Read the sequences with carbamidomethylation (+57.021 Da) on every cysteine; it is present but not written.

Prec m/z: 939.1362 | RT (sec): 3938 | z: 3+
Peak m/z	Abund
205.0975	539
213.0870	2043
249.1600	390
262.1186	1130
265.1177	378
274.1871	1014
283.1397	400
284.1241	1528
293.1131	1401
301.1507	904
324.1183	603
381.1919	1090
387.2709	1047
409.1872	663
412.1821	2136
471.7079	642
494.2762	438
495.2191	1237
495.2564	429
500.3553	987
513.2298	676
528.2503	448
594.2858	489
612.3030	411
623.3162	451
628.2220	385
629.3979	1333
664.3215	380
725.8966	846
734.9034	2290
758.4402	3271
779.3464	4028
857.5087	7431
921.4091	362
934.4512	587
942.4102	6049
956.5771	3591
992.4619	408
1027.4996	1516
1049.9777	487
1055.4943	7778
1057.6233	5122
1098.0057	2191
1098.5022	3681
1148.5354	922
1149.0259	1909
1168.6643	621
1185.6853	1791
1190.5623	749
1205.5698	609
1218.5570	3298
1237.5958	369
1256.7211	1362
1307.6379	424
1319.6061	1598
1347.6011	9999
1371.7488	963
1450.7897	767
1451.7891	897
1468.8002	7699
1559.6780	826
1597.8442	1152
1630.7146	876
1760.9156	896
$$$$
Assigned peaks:
b(10) 1347.6011
b(8) 1055.4943
y(13) 1468.8002
y(7) 857.5087
b(7) 942.4102
y(9) 1057.6233
b(6) 779.3464
y(8) 956.5771
b(9) 1218.5570
y(6) 758.4402
y(13)^2 734.9034
PDAQ internal 412.1821
PD internal 213.0870
y(10) 1185.6853
a(10) 1319.6061
PDA internal 284.1241
a(8) 1027.4996
YE internal 293.1131
y(11) 1256.7211
y(5) 629.3979
y(14) 1597.8442
y(3) 387.2709
y(2) 274.1871
y(4) 500.3553
y(12) 1371.7488
AQT internal 301.1507
y(13)-18+i 1451.7891
y(15) 1760.9156
b(13) 1630.7146
y(13)-18^2 725.8966
b(12) 1559.6780
y(13)-18 1450.7897
a(9) 1190.5623
PDAQT internal 513.2298
b(7)^2 471.7079
y(10)-17 1168.6643
b(8)^2 528.2503
PDAQTV internal 612.3030
AQT-18 internal 283.1397
b(5) 664.3215
YE-28 internal 265.1177
b(15)-18^2 921.4091
Possible identities:
- RAYSWDYIYEPDAQTVVEELLVR (99%)
Mods: none
Chemical formula: C129H191N31O40
Monoisotopic mass: 2814.3865 Da
Explained intensity: 82%
Backbone bonds with an ion: 17 of 22
Protein match: ATP synthase gamma chain (atpG, Q0K5M6)
Location: 204-226
Protein's organism: Cupriavidus necator
Probable co-eluting peptide: GFGFITPDDGGADLFAHFSEIQGSGFK, charge 3, m/z 939.78; its peaks: b(2) 205.0975, b(3) 262.1186, b(4) 409.1872, y(5) 495.2564, b(6) 623.3162, y(12) 1307.6379

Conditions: Source organism: Cupriavidus necator H16. Experimental condition: strain: H16 (DSM 428); genome: GCA_000009285.2; material: whole cells; setting: chemostat steady state; medium: minimal medium, ammonium limitation (fructose carbon source); dilution rate: 0.20 per hour. Proteolysis was carried out with trypsin. Mass spectrometer Q Exactive HF, fragmentation HCD.